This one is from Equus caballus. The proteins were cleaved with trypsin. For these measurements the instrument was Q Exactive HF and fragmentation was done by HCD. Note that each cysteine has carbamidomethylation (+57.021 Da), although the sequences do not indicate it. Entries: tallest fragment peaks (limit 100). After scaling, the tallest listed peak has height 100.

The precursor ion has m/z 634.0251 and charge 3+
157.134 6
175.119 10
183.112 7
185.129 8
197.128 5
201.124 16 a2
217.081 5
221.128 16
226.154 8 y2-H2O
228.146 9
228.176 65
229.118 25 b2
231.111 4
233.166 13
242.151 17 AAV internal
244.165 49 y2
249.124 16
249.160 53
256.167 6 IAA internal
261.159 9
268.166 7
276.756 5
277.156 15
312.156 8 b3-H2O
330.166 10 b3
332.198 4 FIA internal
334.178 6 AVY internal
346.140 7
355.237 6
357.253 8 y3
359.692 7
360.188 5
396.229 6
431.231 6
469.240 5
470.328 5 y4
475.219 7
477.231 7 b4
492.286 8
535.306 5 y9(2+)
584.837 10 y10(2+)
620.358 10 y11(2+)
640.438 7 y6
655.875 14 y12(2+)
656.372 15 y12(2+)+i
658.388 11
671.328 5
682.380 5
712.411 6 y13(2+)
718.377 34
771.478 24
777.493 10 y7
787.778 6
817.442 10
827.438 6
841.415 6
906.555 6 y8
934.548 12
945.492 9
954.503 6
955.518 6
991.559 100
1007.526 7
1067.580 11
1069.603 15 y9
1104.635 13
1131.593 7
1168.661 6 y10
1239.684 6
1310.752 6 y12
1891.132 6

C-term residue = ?
It is lysine (K).

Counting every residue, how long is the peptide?
It has 17 residues.

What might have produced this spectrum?
LDTFIAAVYEHAVILPK [0.99]